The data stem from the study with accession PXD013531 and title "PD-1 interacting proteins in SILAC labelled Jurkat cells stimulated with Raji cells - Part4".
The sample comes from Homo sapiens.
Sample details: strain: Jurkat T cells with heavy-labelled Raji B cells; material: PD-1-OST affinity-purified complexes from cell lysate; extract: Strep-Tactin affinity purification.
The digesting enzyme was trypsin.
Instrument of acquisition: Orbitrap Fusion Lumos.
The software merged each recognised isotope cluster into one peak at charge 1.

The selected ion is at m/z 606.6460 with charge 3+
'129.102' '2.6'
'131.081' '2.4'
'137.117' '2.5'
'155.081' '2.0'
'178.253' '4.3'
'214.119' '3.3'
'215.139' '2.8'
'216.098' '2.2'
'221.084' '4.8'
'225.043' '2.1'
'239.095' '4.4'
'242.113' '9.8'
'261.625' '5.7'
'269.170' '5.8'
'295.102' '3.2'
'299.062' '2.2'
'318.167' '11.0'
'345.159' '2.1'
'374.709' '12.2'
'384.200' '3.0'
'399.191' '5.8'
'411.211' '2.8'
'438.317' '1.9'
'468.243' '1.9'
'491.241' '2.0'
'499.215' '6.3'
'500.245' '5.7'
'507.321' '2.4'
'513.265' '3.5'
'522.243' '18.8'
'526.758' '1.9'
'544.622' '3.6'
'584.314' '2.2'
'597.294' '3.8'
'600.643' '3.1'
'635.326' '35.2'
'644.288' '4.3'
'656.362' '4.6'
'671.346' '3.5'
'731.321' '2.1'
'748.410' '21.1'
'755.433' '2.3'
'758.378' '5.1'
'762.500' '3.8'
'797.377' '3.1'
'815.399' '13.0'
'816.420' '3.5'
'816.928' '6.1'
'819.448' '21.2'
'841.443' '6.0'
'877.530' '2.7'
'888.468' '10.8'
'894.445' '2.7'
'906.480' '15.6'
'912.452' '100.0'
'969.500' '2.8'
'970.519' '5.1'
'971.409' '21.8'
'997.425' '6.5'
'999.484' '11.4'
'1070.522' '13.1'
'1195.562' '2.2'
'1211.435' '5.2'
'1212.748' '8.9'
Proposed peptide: HQQQLLASPGSSTVDNK(+8)
Reliability: very high, 99%
Mods: a heavy SILAC label on K17 | Precursor error: +0.2 ppm | Matched intensity: 68% | Organism: Homo sapiens | Precursor neutral mass: 1816.916 Da
Matched peaks:
137.117: y1-18
155.081: int PG
242.113: int SPG
261.625: b4^2+
269.170: y2
318.167: b5^2+
374.709: b6^2+
384.200: y3
491.241: y10-18^2+
500.245: y10^2+
522.243: b4
526.758: y11-18^2+
584.314: y5
600.643: precursor-18^3+
635.326: b5
671.346: y6
748.410: b6
758.378: y7
815.399: y8
819.448: b7
888.468: b8-18
894.445: y9-18
906.480: b8
912.452: y9
999.484: y10
1070.522: y11